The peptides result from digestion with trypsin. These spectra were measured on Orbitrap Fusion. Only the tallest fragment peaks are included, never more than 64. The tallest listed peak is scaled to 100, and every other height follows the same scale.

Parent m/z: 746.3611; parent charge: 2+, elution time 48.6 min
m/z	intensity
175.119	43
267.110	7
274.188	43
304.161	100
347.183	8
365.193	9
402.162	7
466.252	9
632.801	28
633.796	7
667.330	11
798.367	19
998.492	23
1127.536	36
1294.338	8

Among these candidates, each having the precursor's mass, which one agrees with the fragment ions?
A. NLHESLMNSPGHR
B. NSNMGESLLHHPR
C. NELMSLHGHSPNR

Answer A: NLHESLMNSPGHR. How many b and y ions match? 8 for A, 1 for B and 2 for C.

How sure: confident
Assignments:
| m/z | ion |
|---|---|
| 175.119 | y_1 |
| 267.110 | int HE |
| 347.183 | b_3-H2O |
| 365.193 | b_3 |
| 466.252 | y_4 |
| 632.801 | y_11^2+ |
| 667.330 | y_6 |
| 798.367 | y_7 |
| 998.492 | y_9 |
| 1127.536 | y_10 |